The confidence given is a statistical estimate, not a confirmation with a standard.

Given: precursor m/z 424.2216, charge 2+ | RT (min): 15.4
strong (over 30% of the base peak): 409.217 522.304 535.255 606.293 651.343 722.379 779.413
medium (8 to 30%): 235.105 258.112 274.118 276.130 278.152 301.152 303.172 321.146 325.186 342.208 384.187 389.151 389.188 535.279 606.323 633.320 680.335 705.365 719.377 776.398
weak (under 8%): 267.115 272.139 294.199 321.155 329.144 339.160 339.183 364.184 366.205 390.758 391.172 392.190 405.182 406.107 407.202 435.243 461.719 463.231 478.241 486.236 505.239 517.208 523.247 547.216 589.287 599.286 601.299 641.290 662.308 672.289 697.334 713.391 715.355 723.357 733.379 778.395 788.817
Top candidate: AGIAGAEMK
Confidence: firm, 99%
Other contenders: none close
Monoisotopic mass: 846.4269 Da; Matched intensity: 27%; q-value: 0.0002
Fragment matches: 606.293 [y6+]; 535.255 [y5+]; 776.398 [y8+]; 278.152 [y2+]; 719.377 [y7+]; 389.188 [y3-H2O+]; 389.151 [GAEM internal]; 329.144 [AGAE internal]

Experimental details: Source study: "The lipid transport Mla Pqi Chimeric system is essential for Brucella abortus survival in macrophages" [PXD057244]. Taxon: Brucella abortus. Conditions of this sample: material: cell lysate; extract: Strep-tag affinity pull-down of MpcA (MagStrep XT beads). The peptides come from proteins digested with trypsin. Which instrument? timsTOF Pro.